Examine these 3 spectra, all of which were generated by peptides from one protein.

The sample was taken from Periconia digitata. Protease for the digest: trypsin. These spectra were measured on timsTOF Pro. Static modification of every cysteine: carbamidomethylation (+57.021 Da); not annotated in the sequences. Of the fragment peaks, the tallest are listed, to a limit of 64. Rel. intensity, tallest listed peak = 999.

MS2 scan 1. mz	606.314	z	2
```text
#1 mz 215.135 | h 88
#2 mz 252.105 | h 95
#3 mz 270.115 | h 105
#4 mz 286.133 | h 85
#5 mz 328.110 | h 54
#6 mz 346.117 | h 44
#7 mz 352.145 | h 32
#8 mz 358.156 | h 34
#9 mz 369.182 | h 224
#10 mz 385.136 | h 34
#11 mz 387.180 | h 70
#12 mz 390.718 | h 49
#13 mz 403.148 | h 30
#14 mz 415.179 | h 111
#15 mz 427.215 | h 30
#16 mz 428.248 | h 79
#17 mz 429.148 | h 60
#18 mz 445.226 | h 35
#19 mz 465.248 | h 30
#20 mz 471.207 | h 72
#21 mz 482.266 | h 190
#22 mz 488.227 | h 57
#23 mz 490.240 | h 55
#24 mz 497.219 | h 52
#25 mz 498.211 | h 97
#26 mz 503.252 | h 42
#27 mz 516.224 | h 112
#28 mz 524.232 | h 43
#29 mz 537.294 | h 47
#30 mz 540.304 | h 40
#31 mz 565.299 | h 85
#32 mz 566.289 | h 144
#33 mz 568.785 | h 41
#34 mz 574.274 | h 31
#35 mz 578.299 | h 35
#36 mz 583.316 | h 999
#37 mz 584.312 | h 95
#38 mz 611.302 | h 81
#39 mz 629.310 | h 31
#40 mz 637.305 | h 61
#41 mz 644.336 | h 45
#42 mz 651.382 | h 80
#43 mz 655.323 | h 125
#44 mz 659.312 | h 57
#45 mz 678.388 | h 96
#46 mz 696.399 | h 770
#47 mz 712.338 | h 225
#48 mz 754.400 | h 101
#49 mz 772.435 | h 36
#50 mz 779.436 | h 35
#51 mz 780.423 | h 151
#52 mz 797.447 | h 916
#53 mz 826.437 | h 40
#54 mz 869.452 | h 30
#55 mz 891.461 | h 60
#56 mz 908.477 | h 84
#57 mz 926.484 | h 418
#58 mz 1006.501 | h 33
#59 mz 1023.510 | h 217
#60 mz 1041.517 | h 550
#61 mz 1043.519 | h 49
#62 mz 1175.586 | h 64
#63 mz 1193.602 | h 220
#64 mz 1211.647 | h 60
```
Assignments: 270.115 -> y2, 369.182 -> y3, 482.266 -> y4, 583.316 -> y5, 696.399 -> y6, 797.447 -> y7, 926.484 -> y8, 1041.517 -> y9, 286.133 -> b3, 415.179 -> b4, 516.224 -> b5, 629.310 -> b6, 252.105 -> y2-H2O, 465.248 -> y4-NH3, 565.299 -> y5-H2O, 566.289 -> y5-NH3, 678.388 -> y6-H2O, 779.436 -> y7-H2O, 780.423 -> y7-NH3, 390.718 -> y7-NH3^2, 908.477 -> y8-H2O, 1023.510 -> y9-H2O, 498.211 -> b5-H2O, 611.302 -> b6-H2O, 712.338 -> b7-H2O, 215.135 -> int TL, 358.156 -> int LDE, 428.248 -> int TLVN, 445.226 -> int ETLT
Putative peptide: GLDETLTLVNH
P(correct): 0.99
Other possibilities: none

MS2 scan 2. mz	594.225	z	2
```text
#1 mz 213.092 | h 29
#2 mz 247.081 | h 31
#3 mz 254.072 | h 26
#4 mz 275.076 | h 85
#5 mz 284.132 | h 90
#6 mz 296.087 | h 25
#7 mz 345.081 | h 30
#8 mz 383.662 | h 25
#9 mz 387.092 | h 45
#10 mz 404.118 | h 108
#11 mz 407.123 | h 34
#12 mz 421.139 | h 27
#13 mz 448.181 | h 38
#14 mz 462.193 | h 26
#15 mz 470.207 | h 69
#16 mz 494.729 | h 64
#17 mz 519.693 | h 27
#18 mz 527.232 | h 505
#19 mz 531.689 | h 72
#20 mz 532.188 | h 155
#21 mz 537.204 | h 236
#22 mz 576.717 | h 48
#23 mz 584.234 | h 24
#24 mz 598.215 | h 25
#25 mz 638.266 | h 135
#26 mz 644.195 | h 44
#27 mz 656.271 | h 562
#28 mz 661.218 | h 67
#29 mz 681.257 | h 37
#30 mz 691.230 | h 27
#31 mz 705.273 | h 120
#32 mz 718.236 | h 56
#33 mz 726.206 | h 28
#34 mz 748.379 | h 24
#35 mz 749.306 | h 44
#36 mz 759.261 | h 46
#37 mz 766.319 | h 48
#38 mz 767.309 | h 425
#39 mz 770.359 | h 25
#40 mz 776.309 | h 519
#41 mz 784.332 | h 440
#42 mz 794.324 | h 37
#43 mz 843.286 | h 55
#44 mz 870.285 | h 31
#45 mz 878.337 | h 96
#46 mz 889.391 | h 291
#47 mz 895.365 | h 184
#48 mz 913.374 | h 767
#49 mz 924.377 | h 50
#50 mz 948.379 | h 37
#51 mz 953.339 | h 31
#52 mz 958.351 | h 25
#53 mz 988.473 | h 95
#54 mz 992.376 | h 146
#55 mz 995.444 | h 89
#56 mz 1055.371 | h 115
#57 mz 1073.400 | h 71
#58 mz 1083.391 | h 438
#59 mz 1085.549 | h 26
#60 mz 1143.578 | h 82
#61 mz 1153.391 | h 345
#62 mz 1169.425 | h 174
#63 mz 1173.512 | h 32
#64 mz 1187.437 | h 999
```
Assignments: 213.092 -> y2, 284.132 -> y3, 470.207 -> y4, 527.232 -> y5, 656.271 -> y6, 784.332 -> y7, 913.374 -> y8, 1073.400 -> y9, 537.204 -> y9^2, 275.076 -> b2, 404.118 -> b3, 532.188 -> b4, 661.218 -> b5, 718.236 -> b6, 638.266 -> y6-H2O, 766.319 -> y7-H2O, 767.309 -> y7-NH3, 383.662 -> y7-H2O^2, 895.365 -> y8-H2O, 448.181 -> y8-H2O^2, 1055.371 -> y9-H2O, 387.092 -> b3-NH3, 644.195 -> b5-NH3, 247.081 -> a2, 1187.437 -> precursor
Putative peptide: NCEQEGWAGH
P(correct): 0.99
Other possibilities: none

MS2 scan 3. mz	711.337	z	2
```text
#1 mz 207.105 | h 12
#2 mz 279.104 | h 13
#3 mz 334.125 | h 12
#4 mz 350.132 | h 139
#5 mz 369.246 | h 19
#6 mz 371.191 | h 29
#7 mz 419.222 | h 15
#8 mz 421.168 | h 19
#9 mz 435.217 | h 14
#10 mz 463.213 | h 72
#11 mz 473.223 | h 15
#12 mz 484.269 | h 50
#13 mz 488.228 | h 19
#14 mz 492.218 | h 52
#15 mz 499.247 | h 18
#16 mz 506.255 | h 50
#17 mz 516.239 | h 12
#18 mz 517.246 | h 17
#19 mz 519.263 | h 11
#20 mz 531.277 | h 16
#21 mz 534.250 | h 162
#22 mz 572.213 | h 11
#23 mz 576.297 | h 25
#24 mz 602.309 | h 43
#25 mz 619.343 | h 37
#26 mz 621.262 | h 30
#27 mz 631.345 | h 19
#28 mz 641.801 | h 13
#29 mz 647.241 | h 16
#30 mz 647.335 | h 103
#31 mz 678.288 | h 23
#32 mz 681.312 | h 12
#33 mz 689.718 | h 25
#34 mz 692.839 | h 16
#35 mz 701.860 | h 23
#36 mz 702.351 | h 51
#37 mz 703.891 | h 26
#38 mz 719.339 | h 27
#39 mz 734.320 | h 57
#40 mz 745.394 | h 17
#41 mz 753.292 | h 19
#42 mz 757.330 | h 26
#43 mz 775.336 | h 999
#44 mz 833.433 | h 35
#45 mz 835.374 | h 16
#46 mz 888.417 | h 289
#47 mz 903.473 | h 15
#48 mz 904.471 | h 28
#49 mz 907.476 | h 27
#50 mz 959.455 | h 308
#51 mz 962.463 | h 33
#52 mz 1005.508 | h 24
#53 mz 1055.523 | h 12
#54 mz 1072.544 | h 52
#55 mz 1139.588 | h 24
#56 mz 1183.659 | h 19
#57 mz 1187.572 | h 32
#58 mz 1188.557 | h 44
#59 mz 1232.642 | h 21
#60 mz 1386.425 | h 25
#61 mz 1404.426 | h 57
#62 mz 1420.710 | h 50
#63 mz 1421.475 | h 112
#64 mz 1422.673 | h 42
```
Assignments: 492.218 -> y5, 621.262 -> y6, 678.288 -> y7, 775.336 -> y8, 888.417 -> y9, 959.455 -> y10, 1072.544 -> y11, 1187.572 -> y12, 350.132 -> b3, 463.213 -> b4, 534.250 -> b5, 647.335 -> b6, 757.330 -> y8-H2O, 1055.523 -> y11-NH3, 516.239 -> b5-H2O, 506.255 -> a5, 619.343 -> a6, 572.213 -> int PGEGCA
Putative peptide: AYDIALPGEGCAGK
P(correct): 0.99
Other possibilities: none

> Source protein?
Putative peptidase domain-containing protein (PDIGIT_LOCUS2863, A0A9W4U5V0).

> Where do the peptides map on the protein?
GLDETLTLVNH (70-80), NCEQEGWAGH (132-141), AYDIALPGEGCAGK (239-252).

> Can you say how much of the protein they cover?
Residue count: 35 covered of 310 total (11%).